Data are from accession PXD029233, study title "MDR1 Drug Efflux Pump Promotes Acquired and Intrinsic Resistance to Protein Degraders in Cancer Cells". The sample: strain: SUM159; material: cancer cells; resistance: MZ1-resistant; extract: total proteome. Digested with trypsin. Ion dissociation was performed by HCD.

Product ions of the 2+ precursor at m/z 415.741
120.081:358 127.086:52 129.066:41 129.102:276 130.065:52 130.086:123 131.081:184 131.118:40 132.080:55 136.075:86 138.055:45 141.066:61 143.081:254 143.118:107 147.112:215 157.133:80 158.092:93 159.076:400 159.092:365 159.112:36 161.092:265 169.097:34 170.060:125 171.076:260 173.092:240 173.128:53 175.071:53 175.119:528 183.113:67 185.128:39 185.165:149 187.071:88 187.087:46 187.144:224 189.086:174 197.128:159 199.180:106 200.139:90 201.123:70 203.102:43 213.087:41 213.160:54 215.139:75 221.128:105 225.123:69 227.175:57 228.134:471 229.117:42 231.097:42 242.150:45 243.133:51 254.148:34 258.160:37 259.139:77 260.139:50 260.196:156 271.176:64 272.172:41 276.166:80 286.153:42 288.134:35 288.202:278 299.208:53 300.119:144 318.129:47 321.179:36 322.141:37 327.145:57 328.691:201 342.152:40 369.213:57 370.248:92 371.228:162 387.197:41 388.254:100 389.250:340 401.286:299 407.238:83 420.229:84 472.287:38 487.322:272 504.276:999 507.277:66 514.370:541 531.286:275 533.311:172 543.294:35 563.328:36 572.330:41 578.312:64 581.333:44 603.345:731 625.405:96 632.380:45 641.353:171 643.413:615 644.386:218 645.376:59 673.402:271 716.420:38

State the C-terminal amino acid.
R (arginine).

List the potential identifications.
GGLVDITR (prob. 0.99)

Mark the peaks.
{"158.092": "y1-NH3", "175.119": "y1", "200.139": "a3", "228.134": "b3", "259.139": "y2-NH3", "276.166": "y2", "389.250": "y3", "504.276": "y4", "603.345": "y5"}

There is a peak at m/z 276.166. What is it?
The m/z 276.166 peak is y2, meaning the last 2 residues (TR), charge 1+.

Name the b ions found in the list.
b3.

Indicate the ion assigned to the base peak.
m/z 504.276 is y4: the last 4 residues (DITR), charge 1+.